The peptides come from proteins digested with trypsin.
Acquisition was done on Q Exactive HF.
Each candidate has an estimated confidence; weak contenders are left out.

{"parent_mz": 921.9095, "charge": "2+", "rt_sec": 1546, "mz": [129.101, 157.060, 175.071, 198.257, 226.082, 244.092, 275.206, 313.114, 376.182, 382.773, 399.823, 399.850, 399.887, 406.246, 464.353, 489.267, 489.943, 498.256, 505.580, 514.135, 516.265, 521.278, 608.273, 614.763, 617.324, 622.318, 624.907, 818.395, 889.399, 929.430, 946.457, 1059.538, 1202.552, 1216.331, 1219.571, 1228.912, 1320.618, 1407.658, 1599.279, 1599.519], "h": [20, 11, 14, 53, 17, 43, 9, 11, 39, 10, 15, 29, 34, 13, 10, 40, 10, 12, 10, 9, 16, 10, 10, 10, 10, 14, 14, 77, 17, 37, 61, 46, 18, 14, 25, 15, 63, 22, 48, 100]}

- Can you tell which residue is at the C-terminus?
  Lysine, i.e. K.

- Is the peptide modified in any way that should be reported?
  Yes, record carbamidomethylation on C8.

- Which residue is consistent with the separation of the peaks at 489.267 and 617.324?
  Gap: 128.057 | Match: glutamine (Q) | Residue mass: 128.059

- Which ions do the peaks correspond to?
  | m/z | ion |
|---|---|
| 376.182 | y3 |
| 489.267 | y4 |
| 617.324 | y5 |
| 818.395 | y7 |
| 946.457 | y8 |
| 1059.538 | y9 |
| 1219.571 | y10 |
| 1320.618 | y11 |
| 1407.658 | y12 |
| 175.071 | b2 |
| 129.101 | y1-H2O |
| 929.430 | y8-NH3 |
| 1202.552 | y10-NH3 |
| 157.060 | b2-H2O |
| 244.092 | b3-H2O |

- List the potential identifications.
  SSSSSSTC[Carbamidomethyl]IQSNQINDK (very high)

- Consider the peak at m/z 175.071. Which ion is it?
  m/z 175.071 is assigned as b2, that is, the first 2 residues (SS), charge 1+.

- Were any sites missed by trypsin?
  The peptide contains none.

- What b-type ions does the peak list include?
  b2.